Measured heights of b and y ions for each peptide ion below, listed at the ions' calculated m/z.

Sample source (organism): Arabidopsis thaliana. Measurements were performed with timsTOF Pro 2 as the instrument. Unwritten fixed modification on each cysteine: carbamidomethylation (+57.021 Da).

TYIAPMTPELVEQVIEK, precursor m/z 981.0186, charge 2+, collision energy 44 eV
1512.798 [185] y13+
1284.705 [336] y11+
1183.657 [655] y10+
957.562 [219] y8+
778.380 [563] b7+
745.409 [319] y6+
488.308 [950] y4+
449.239 [513] b4+
389.239 [983] y3+
265.118 [1000] b2+

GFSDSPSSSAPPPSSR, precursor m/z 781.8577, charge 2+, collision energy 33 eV
1271.586 [354] y13+
1156.559 [301] y12+
1069.527 [559] y11+
1020.427 [148] b11+
972.474 [555] y10+
923.374 [380] b10+
885.442 [747] y9+
852.337 [445] b9+
798.410 [454] y8+
765.305 [297] b8+
711.378 [437] y7+
640.341 [1000] y6+
591.241 [581] b6+
543.289 [708] y5+
494.188 [363] b5+
446.236 [170] y4+
349.183 [210] y3+

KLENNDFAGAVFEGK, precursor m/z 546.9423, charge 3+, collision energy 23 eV
1060.506 [358] b10+
989.469 [824] b9+
932.447 [442] b8+
861.410 [527] b7+
778.409 [830] y8+
714.342 [67] b6+
707.372 [909] y7+
650.351 [1000] y6+
599.315 [624] b5+
579.314 [624] y5+
495.238 [770] b9++
485.272 [55] b4+
480.245 [655] y4+
466.727 [648] b8++
463.243 [909] y9++
371.229 [273] b3+

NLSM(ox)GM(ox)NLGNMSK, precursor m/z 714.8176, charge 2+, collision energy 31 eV
1282.522 [52] b12+
1201.501 [481] y11+
1195.490 [335] b11+
1114.469 [594] y10+
1064.450 [462] b10+
967.434 [821] y9+
950.407 [387] b9+
910.412 [396] y8+
893.386 [307] b8+
780.302 [42] b7+
763.377 [835] y7+
666.259 [387] b6+
649.334 [340] y6+
536.250 [1000] y5+
519.223 [203] b5+
479.228 [500] y4+
462.202 [632] b4+
365.185 [783] y3+
315.166 [594] b3+
234.145 [226] y2+
228.134 [920] b2+

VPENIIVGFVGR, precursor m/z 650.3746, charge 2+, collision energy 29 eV
1103.621 [297] y10+
974.578 [992] y9+
969.540 [907] b9+
765.451 [475] b7+
747.451 [1000] y7+
666.382 [610] b6+
634.367 [347] y6+
553.298 [898] b5+
535.299 [398] y5+